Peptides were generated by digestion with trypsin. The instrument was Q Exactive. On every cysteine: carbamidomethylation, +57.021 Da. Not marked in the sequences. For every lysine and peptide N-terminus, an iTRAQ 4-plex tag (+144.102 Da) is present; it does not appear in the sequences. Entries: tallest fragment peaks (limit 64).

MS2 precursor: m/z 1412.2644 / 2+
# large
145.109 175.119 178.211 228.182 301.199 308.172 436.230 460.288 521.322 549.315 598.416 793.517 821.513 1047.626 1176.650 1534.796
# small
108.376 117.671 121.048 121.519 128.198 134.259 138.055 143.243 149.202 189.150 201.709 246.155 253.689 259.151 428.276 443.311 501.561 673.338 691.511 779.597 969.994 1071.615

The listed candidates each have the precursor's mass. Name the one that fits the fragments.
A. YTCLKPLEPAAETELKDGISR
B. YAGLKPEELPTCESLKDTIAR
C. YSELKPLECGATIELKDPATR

B; YAGLKPEELPTCESLKDTIAR.

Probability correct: 99%
Ions assigned:
821.51,b(5)
460.29,y(4)
145.11,intact tag
436.23,b(3)
549.32,b(4)
521.32,a(4)
793.52,a(5)
1534.80,y(12)
175.12,y(1)
1176.65,b(8)
308.17,b(1)
443.31,internal GLK
246.16,y(2)